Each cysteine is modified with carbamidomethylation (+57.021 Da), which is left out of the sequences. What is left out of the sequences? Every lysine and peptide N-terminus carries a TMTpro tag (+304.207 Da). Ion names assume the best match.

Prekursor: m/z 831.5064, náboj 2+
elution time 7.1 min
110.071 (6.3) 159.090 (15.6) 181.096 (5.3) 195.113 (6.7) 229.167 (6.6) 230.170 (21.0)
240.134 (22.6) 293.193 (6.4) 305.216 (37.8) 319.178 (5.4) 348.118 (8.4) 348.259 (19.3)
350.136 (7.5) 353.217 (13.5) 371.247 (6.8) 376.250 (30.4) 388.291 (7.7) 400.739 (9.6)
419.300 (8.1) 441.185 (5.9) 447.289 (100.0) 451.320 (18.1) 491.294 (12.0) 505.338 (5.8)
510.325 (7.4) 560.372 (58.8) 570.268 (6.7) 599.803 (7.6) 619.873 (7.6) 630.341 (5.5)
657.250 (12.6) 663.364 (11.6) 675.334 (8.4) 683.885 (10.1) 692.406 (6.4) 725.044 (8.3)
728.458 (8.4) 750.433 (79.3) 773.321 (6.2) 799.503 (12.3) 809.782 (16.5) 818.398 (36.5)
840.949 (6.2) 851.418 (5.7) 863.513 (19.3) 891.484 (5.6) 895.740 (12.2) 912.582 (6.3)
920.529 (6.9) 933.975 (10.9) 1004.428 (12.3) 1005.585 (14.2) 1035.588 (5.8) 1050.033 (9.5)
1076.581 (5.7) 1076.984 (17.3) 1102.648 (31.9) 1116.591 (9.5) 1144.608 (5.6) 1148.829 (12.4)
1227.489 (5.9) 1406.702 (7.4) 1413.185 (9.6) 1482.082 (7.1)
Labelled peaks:
240.134 PAA internal
305.216 whole tag
348.259 a1
353.217 AIPA internal
376.250 b1
419.300 a2
447.289 b2
451.320 y1
560.372 b3
728.458 b5
750.433 y4
799.503 b6
863.513 y5
912.582 b7
1005.585 y7
1102.648 y8
Rank 1: AAIPAALPSDK (99%)
Modified residues: only the fixed ones
Formula: C63[13C]14H130N14[15N]4O21
Matched intensity: 52%
Bond coverage: 8 of 10
Observed mass: 1660.998 Da
Residues the ladder does not order: P8-D10

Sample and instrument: The sample was sourced from Homo sapiens. Recorded for this sample: run type: fraction series; material: spinal cord tissue; extract: high-pH reversed-phase peptide fraction; fraction: 05. The sample was digested using trypsin. The measurements used Orbitrap Astral as the mass spectrometer and HCD for fragmentation.